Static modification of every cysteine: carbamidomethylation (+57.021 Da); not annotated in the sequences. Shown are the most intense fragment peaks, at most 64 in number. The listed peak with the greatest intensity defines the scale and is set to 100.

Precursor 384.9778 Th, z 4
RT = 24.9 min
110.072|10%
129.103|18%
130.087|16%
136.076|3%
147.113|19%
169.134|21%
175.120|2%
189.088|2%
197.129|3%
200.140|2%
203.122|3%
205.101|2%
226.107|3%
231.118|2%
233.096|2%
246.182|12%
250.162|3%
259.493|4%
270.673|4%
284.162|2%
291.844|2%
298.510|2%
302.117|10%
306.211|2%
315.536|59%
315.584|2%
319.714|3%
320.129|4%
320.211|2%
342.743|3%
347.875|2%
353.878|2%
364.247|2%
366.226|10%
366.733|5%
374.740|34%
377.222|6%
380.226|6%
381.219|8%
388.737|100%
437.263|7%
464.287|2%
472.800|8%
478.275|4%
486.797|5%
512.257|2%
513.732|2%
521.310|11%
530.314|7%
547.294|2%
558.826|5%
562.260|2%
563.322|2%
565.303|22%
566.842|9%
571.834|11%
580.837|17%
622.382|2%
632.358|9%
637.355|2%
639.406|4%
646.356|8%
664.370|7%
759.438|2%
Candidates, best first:
1. NLRRVHPVSTMVK (99%)
Modifications: none | Share of listed intensity explained: 70% | Backbone bonds with an ion: 9 of 12 | Measured neutral mass: 1535.882 Da | Order taken from the database: N1-R4
Interpreted peaks:
  110.07 imm H
  129.10 y1-H2O
  130.09 y1-NH3
  147.11 y1
  169.13 internal PV-CO
  189.09 internal ST
  197.13 internal PV
  200.14 a2
  203.12 internal MV-CO
  205.10 internal TM-CO
  231.12 internal MV
  233.10 internal TM
  246.18 y2
  259.49 b6(3+)
  270.67 b4(2+)
  284.16 internal PVS
  291.84 b7(3+)
  302.12 internal STM-H2O
  320.13 internal STM
  320.21 b5(2+)
  353.88 b9(3+)
  366.23 b3-H2O
  377.22 y3
  380.23 b6-NH3(2+)
  381.22 y7(2+)
  388.74 b6(2+)
  437.26 b7(2+)
  478.28 y4
  486.80 b8(2+)
  521.31 b9-H2O(2+)
  530.31 b9(2+)
  547.29 y5-H2O
  565.30 y5
  571.83 b10-H2O(2+)
  580.84 b10(2+)
  622.38 b5-NH3
  637.36 b11-H2O(2+)
  639.41 b5
  646.36 b11(2+)
  664.37 y6
  759.44 b6-NH3

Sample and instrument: The study covers Anolis carolinensis and Pogona vitticeps. Experimental condition: material: back skin. The digest was prepared with trypsin. The instrument was Orbitrap Exploris 480, and the fragmentation method was HCD.